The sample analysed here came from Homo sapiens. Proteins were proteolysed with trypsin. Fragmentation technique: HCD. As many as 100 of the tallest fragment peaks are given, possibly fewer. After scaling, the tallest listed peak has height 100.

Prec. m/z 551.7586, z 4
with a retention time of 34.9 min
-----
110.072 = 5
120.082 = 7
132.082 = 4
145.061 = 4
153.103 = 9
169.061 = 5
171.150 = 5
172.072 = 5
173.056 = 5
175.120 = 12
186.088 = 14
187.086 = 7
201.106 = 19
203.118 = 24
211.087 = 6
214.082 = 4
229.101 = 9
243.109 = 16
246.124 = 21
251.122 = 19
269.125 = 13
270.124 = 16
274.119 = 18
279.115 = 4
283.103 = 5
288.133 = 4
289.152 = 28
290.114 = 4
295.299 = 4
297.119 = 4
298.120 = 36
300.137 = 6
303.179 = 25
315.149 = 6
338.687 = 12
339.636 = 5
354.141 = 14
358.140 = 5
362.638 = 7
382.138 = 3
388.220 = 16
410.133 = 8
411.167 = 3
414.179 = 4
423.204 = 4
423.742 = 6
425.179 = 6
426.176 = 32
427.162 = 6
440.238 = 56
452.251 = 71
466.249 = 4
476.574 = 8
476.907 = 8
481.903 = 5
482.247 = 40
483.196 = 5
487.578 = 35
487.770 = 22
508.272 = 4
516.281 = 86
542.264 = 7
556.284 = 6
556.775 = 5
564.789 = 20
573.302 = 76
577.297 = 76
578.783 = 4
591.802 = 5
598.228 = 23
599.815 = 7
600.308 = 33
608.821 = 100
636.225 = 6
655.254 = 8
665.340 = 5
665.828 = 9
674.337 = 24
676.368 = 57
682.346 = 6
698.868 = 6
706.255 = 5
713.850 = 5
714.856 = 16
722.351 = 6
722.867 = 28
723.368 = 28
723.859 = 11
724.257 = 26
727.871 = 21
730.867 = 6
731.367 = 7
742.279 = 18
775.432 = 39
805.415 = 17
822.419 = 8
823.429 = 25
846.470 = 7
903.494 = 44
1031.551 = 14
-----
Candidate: [Acetyl]-SWQGDGSPMANGAGAVVHHQR (near certain)
Modifications: acetylation on the N-terminus
Chemical formula: C92H138N32O30S
Monoisotopic mass: 2202.9977 Da
Error: +3.4 ppm
Bond coverage: 14 of 20
Matched peaks:
y12^2+: 608.821
y10^2+: 516.281
y4: 577.297
y11^2+: 573.302
y8^2+: 452.251
y5: 676.368
y3: 440.238
y8: 903.494
y14^3+: 482.247
y6: 775.432
b2-H2O: 298.120
y12-NH3^2+: 600.308
b3-H2O: 426.176
y14^2+ M+1: 723.368
y4^2+: 289.152
y14^2+: 722.867
y2: 303.179
y13^2+: 674.337
b5-H2O: 598.228
y9^2+: 487.770
y11-NH3^2+: 564.789
int. PM-CO: 201.106
b7-H2O: 742.279
int. ANG: 243.109
y6^2+: 388.220
y10: 1031.551
int. QG: 186.088
y1: 175.120
y5^2+: 338.687
y13-NH3^2+: 665.828
int. PM: 229.101
b6-H2O: 655.254
y7: 846.470
int. PMA: 300.137
int. WQ: 315.149
y7^2+: 423.742
b3-NH3: 427.162
b4-H2O: 483.196
imm. H: 110.072
int. NG: 172.072
int. QGDG: 358.140
int. GD: 173.056
int. PMAN: 414.179
a2: 288.133
int. GS: 145.061